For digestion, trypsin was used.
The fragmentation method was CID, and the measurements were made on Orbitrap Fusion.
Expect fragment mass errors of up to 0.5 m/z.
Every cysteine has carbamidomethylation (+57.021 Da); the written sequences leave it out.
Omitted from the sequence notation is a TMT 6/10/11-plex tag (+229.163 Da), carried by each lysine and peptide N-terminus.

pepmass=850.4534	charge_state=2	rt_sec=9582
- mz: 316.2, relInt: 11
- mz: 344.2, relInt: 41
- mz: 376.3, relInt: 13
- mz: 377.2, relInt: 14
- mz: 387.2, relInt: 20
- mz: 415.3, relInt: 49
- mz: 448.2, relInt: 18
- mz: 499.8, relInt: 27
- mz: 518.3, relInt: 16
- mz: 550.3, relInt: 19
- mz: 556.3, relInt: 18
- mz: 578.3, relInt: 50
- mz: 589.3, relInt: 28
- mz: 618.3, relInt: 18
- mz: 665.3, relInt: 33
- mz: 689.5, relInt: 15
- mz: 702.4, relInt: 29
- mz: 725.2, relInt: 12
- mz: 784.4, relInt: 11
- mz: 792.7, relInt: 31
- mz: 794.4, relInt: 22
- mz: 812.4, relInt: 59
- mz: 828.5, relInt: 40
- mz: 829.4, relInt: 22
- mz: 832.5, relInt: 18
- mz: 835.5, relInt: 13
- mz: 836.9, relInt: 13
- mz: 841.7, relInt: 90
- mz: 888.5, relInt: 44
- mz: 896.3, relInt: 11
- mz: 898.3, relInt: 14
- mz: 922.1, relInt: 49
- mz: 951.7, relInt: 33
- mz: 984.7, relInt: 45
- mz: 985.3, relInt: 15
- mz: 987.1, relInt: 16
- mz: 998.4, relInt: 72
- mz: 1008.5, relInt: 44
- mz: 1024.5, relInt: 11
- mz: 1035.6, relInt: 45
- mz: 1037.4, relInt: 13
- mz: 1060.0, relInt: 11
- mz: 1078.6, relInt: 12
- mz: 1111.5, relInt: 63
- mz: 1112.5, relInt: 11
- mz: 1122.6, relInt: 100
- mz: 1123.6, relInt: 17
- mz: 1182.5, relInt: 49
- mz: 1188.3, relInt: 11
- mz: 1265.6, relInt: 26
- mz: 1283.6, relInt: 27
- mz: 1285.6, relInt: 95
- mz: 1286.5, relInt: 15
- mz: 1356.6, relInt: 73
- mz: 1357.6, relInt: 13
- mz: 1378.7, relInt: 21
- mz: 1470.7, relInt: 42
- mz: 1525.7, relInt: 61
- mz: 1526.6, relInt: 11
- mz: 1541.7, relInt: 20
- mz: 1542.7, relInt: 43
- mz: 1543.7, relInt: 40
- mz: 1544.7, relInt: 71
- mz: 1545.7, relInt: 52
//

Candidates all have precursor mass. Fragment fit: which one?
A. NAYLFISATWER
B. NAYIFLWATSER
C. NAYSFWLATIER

NAYSFWLATIER, option C. Count of matched b and y ions: 8 for A, 8 for B and 18 for C.

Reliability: firm
Fragment matches:
518.3: y4
589.3: y5
702.4: y6
888.5: y7
1035.6: y8
1122.6: y9
1285.6: y10
1356.6: y11
344.2: b1
415.3: b2
578.3: b3
665.3: b4
812.4: b5
998.4: b6
1111.5: b7
1182.5: b8
1283.6: b9
1525.7: b11
794.4: b5-H2O
1265.6: b9-H2O
1378.7: b10-H2O
316.2: a1
387.2: a2
550.3: a3
784.4: a5
841.7: precursor-H2O 2+
1112.5: b7 isotope
1123.6: y9 isotope
1286.5: y10 isotope
1357.6: y11 isotope
1526.6: b11 isotope